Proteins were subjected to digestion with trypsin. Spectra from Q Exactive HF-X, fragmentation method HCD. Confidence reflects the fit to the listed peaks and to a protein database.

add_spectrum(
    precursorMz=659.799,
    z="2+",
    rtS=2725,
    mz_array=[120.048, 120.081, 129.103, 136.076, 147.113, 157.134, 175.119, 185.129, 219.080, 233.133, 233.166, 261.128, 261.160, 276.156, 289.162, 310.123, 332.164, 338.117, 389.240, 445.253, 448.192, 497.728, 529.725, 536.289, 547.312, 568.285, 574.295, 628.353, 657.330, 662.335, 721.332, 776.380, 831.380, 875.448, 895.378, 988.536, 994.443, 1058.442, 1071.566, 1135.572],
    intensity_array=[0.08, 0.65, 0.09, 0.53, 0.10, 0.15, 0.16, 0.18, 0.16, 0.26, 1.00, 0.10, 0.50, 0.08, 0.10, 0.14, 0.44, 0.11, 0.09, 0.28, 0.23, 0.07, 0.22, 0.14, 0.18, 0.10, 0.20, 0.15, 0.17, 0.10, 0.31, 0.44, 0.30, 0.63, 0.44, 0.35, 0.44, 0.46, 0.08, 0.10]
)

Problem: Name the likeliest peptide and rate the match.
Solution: FLYC[Propionamide]M[Oxidation]EGVNR (good)

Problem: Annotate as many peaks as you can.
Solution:
ion	m/z
y1	175.119
y2	289.162
y4	445.253
y5	574.295
y6	721.332
y7	895.378
y7^2+	448.192
y8	1058.442
y8^2+	529.725
b2	261.160
y6-64	657.330
y7-64	831.380
y8-64	994.443
y8-64^2+	497.728
a2	233.166
int YC[Propionamide]-28	310.123
int YC[Propionamide]	338.117
imm(F)	120.081
imm(Y)	136.076